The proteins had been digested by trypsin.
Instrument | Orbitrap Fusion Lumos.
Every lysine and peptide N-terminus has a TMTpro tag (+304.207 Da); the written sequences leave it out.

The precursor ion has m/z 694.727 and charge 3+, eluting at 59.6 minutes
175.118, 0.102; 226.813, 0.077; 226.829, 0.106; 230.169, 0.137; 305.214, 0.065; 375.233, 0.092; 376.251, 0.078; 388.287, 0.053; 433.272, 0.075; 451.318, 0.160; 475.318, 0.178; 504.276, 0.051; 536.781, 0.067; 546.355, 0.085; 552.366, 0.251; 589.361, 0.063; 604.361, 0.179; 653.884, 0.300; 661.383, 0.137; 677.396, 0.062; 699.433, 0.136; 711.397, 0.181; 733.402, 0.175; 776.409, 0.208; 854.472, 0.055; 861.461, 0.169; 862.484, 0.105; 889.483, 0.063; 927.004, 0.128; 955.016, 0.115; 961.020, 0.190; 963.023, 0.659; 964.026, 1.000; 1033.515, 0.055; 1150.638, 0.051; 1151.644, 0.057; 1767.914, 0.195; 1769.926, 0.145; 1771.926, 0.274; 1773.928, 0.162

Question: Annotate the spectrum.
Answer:
175.118	y1
375.233	y3
504.276	y4
589.361	y7^2
653.884	y8^2
711.397	y9^2
433.272	b2
546.355	b3
661.383	b4
776.409	b5
1033.515	b7
854.472	b10^2
889.483	b11-NH3^2
305.214	intact tag

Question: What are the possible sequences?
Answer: {"GALDDEQLKESIR": 0.98}
Probably co-isolated: AVEEQQTEYFTK [z=3] - y1 451.318, b2 475.318, y2 552.366, b3 604.361, y3 699.433, b4 733.402, b5 861.461